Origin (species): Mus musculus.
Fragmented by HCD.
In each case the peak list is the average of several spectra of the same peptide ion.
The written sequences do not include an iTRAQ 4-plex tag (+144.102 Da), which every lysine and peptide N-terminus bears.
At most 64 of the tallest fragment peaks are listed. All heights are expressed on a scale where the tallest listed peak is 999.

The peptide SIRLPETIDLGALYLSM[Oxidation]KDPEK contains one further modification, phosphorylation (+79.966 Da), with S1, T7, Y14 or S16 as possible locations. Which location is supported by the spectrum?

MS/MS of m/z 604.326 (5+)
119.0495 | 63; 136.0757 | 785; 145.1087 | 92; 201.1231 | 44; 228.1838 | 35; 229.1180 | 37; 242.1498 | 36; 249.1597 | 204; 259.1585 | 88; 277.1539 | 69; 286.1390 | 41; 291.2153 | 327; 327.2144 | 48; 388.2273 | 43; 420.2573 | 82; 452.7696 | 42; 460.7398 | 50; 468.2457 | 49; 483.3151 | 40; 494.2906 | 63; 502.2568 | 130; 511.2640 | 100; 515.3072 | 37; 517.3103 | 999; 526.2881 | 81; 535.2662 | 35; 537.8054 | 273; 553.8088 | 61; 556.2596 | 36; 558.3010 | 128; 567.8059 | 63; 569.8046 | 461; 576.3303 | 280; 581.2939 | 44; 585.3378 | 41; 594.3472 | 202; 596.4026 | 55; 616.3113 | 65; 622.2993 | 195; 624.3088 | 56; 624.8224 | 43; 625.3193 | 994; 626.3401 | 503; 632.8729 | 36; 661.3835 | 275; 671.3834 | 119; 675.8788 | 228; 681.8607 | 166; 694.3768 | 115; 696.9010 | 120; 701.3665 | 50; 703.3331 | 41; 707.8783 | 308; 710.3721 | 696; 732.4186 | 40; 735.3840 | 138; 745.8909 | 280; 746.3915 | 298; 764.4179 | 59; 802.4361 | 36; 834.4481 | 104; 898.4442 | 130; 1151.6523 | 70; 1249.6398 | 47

Result: site S1, S[Phospho]IRLPETIDLGALYLSM[Oxidation]KDPEK. On the basis of b6++ at 460.7398, b3 at 581.2939 and b4 at 694.3768, the site that fits is S1, not T7. S1 fits b9++ at 625.3193, y9++ at 707.8783 and b11++ at 710.3721; the alternative, Y14, fails to. Modification at S1 explains y7++ at 569.8046, b9++ at 625.3193 and b11++ at 710.3721; modification at S16 does not.

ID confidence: 99%
Marked peaks:
y1: 291.2153
y2: 420.2573
y3: 517.3103
y3++: 259.1585
y5++: 452.7696
y6++: 526.2881
y7++: 569.8046
y9++: 707.8783
y10++: 764.4179
b3: 581.2939
b4: 694.3768
b6++: 460.7398
b7++: 511.2640
b8++: 567.8059
b9: 1249.6398
b9++: 625.3193
b10++: 681.8607
b11++: 710.3721
b12++: 745.8909
b13++: 802.4361
y6-CH4SO++: 494.2906
y7-CH4SO++: 537.8054
y9-CH4SO++: 675.8788
y10-CH4SO++: 732.4186
b2-H3PO4: 327.2144
b3-H3PO4: 483.3151
b4-H3PO4: 596.4026
b7-H2O++: 502.2568
b9-H3PO4: 1151.6523
b9-H3PO4++: 576.3303
b9-H2O++: 616.3113
b10-H3PO4++: 632.8729
b11-H3PO4++: 661.3835
b11-H2O++: 701.3665
b12-H3PO4++: 696.9010
int LS: 201.1231
int ID: 229.1180
int LGA: 242.1498
int LY-CO: 249.1597
int LY: 277.1539
int DLG: 286.1390
int KD: 388.2273
int M[Oxidation]KD: 535.2662
int PETID: 556.2596
int SM[Oxidation]KD: 622.2993
imm(Y): 136.0757
cleaved tag: 145.1087
b12++ iso1: 746.3915